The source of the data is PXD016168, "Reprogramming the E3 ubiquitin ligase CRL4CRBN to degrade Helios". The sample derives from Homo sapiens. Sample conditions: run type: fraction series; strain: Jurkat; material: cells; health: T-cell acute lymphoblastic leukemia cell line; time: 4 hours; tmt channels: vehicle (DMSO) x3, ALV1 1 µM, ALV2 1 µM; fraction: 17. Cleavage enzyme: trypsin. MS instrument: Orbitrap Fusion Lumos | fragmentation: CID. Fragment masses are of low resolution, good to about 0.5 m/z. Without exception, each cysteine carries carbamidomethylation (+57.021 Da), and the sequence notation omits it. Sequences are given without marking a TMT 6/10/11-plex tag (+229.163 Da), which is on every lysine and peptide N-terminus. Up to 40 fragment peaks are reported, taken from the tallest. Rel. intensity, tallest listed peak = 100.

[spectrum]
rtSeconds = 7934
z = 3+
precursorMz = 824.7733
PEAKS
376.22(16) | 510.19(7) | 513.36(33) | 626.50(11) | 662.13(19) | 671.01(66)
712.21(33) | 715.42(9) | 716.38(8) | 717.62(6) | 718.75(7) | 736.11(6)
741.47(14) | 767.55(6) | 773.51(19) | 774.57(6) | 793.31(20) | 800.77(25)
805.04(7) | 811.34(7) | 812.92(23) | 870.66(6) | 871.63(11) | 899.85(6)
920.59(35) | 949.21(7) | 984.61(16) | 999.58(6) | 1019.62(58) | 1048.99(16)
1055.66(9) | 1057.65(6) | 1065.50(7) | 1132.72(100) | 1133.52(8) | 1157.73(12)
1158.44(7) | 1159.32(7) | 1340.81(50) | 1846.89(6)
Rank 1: LDEEGFVLPSTANEDIHK, probability 99%
PTMs: only the fixed ones
Formula: C104[13C]8H176N24[15N]2O36
Share of listed intensity explained: 71%
Backbone bonds with an ion: 12 of 17
Protein: FAST kinase domain-containing protein 3, mitochondrial (FASTKD3, Q14CZ7)
Protein's organism: Homo sapiens
Assignments: 376.22 [y1]; 513.36 [y2]; 626.50 [y3]; 741.47 [y4]; 870.66 [y5]; 984.61 [y6]; 1055.66 [y7]; 1340.81 [y10]; 671.01 [y10++]; 1065.50 [y17++]; 773.51 [b5]; 920.59 [b6]; 1019.62 [b7]; 1132.72 [b8]; 1846.89 [b15]; 1048.99 [b17++]; 662.13 [y10-H2O++]; 736.11 [b12-H2O++]; 793.31 [b13-H2O++]; 774.57 [b5 isotope]